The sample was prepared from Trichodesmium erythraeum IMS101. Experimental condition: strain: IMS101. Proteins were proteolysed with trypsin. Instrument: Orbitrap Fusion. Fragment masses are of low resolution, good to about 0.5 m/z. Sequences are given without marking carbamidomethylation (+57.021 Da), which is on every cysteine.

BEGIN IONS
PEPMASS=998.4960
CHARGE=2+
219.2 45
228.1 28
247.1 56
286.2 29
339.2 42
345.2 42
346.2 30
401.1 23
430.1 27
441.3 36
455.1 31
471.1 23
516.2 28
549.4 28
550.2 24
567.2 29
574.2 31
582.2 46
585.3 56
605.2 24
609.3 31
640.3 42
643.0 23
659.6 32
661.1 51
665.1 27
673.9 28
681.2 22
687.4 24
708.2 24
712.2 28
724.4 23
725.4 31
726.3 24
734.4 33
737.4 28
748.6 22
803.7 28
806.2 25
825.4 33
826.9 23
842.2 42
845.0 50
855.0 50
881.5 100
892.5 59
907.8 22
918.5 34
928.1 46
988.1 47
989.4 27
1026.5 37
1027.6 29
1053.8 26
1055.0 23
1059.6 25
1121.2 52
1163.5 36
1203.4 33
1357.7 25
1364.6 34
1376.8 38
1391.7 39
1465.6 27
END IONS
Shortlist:
- VFVWTVTHGITDYDQSK (90%)
Monoisotopic mass: 1994.9738 Da
Bonds covered: 4 of 16
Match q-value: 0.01
Source protein: Uncharacterized AAA domain-containing protein ycf46 (Tery_1047, Q117A5)
Measured neutral mass: 1994.977 Da
Stretches of unproven order: V1-F2, V3-T7, G9-D12, Y13-K17
Fragment annotation:
  219.2 a2
  247.1 b2
  582.2 y10++
  605.2 a5
  640.3 y5
  737.4 y6-H2O
  989.4 prec-H2O++
  1026.5 y9
  1163.5 y10